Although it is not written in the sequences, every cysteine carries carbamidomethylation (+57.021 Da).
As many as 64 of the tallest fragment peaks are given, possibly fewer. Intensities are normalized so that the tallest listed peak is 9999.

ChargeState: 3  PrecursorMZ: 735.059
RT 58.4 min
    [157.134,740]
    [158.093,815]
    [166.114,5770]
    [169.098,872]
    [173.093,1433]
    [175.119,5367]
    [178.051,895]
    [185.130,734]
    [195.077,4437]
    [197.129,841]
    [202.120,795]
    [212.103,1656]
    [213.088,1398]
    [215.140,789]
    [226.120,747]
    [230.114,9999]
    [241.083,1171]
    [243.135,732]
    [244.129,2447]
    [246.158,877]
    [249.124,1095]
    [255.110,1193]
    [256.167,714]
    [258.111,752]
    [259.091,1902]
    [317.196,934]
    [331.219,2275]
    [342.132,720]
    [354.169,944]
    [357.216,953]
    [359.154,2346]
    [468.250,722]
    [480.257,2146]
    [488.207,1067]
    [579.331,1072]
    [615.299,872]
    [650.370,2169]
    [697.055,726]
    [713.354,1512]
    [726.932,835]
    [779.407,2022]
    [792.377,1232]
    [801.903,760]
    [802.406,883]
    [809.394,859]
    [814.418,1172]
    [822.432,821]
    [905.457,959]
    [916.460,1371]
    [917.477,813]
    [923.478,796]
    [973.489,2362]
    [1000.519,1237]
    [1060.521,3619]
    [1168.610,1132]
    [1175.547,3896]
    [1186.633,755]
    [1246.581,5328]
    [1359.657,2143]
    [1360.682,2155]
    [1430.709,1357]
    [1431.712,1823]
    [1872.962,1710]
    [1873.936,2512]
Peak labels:
175.119 y1+
331.219 y2+
166.114 y2++
809.394 y6+
713.354 b7+
814.418 b8+
1000.519 b10+
1168.610 b12+
1872.962 b18+
158.093 y1-NH3+
792.377 y6-NH3+
905.457 y7-NH3+
1186.633 y10-NH3+
801.903 y14-NH3++
255.110 b2-NH3+
802.406 y14-NH3++ 13C
Possible peptides:
* DRAAVAETVSPALLAEYDRR	0.90
Calculated monoisotopic mass: 2202.1393 Da
Explained intensity: 25%
Bond coverage: 7 of 19
Stretches of unproven order: D1-E7, V9-S10, P11-A12, A15-D18
Further peaks fit a co-eluting peptide: TQEELTAALADSGHEAVYAAR, charge 3, m/z 735.02; its peaks: b2+ 230.114, y2+ 246.158, y3+ 317.196, y4+ 480.257, y5+ 579.331, y6+ 650.370, y7+ 779.407, y9+ 973.489, y10+ 1060.521, y11+ 1175.547, y12+ 1246.581, y14+ 1430.709

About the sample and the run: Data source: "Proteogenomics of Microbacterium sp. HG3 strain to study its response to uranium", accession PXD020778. Material from Microbacterium sp. was analysed. Conditions of this sample: strain: HG3. Protein cleavage by trypsin. Acquisition was done on Q Exactive HF.